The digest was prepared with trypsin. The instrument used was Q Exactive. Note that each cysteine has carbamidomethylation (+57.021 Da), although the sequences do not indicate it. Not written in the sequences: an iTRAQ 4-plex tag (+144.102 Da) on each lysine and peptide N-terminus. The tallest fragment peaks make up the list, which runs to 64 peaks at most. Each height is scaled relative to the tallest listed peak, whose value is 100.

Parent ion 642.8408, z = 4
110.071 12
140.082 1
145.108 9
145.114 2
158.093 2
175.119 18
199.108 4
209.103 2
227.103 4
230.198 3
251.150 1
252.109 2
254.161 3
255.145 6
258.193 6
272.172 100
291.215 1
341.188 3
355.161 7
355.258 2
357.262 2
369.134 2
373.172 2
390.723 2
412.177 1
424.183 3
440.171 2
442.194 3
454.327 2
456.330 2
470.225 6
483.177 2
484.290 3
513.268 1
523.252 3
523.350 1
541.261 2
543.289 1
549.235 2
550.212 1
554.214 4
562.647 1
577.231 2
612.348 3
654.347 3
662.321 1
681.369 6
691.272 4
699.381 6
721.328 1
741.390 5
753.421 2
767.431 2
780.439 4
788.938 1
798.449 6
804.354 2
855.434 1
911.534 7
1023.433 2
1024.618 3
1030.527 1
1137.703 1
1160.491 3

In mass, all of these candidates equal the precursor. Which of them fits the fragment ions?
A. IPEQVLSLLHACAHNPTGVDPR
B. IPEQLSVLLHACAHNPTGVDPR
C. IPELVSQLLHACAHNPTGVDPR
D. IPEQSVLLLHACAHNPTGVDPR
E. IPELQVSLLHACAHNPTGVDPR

Pick D, IPEQSVLLLHACAHNPTGVDPR.

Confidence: 99%
Fragment annotation:
110.07,H immonium
145.11,whole tag
158.09,y1-NH3
175.12,y1
199.11,internal-PT
209.10,internal-HA
227.10,internal-PE
230.20,a1
251.15,internal-LH
252.11,internal-HN
254.16,y2-H2O
255.15,y2-NH3
258.19,b1
272.17,y2
355.16,internal-PEQ
369.13,internal-HAC
373.17,internal-TGVD
440.17,internal-HACA
442.19,internal-PEQS
470.23,internal-PTGVD
483.18,internal-CAHN
484.29,b3
541.26,internal-PEQSV
543.29,y5
612.35,b4
654.35,internal-PEQSVL
681.37,b5-H2O
699.38,b5
741.39,y7
753.42,b12²⁺
780.44,b6-H2O
788.94,b13²⁺
798.45,b6
855.43,y8
911.53,b7
1024.62,b8
1137.70,b9